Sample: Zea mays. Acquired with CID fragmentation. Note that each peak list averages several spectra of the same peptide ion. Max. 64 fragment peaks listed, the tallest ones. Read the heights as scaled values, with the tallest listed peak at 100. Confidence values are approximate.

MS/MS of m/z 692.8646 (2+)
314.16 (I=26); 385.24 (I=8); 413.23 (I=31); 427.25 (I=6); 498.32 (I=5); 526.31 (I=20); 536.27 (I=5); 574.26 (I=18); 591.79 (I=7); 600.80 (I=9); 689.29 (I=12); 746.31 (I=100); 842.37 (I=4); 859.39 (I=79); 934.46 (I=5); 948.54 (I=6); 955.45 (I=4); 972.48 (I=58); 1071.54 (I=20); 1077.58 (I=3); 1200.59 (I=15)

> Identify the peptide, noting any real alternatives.
AIEVLLGDFHDR (high, 99%)

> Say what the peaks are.
574.26 y4, 689.29 y5, 746.31 y6, 859.39 y7, 972.48 y8, 1071.54 y9, 536.27 y9^2, 1200.59 y10, 600.80 y10^2, 314.16 b3, 413.23 b4, 526.31 b5, 842.37 y7-NH3, 955.45 y8-NH3, 591.79 y10-H2O^2, 385.24 a4, 498.32 a5

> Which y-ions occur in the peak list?
y4, y5, y6, y7, y8, y9 and y10.

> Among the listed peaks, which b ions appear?
b3, b4 and b5.

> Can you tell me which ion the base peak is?
m/z 746.31 is labelled y6, which refers to the last 6 residues (GDFHDR), charge 1+.